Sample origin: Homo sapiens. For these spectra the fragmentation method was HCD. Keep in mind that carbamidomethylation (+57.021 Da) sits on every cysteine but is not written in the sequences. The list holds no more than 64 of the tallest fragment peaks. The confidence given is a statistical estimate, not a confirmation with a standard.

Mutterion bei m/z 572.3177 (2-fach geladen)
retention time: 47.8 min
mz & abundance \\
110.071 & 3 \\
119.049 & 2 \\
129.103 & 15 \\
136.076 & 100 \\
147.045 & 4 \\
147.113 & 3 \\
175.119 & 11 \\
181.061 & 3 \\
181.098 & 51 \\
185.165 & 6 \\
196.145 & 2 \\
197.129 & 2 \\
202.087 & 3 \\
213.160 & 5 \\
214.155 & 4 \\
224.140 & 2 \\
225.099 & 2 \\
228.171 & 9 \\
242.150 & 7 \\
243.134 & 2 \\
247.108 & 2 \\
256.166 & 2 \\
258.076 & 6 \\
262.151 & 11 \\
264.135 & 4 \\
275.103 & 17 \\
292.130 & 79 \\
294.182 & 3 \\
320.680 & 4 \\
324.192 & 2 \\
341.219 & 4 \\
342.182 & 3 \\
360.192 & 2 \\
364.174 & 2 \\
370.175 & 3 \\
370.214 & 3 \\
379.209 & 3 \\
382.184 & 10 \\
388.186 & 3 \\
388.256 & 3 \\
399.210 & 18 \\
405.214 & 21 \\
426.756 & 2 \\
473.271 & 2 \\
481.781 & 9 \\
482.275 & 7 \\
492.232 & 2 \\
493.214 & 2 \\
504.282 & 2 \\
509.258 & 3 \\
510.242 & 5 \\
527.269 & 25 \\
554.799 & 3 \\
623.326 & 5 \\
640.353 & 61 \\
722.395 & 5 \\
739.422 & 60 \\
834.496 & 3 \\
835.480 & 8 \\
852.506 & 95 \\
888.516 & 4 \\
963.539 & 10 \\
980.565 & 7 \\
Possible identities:
#1 YQLVLQHSR [firm]
Modifications: none
Intensity explained: 82%
Backbone bonds with an ion: 8 of 8
Protein match: Transforming growth factor-beta-induced protein ig-h3 (TGFBI, Q15582)
Protein's organism: Homo sapiens
Precursor neutral mass: 1142.621 Da
Residues whose order the peaks leave open: none
Assigned peaks:
y1	175.119
y2	262.151
y3	399.210
y4	527.269
y4++	264.135
y5	640.353
y5++	320.680
y6	739.422
y6++	370.214
y7	852.506
y7++	426.756
y8	980.565
b2	292.130
b3	405.214
b4	504.282
y3-NH3	382.184
y4-H2O	509.258
y4-NH3	510.242
y5-NH3	623.326
y6-NH3	722.395
y7-H2O	834.496
y7-NH3	835.480
y8-NH3	963.539
y8-H2O++	481.781
y8-NH3++	482.275
b2-NH3	275.103
b3-NH3	388.186
internal LV-CO	185.165
internal LV	213.160
internal QL-CO	214.155
internal HS	225.099
internal QL	242.150
internal QLV	341.219
internal LQH	379.209
imm(H)	110.071
imm(Y)	136.076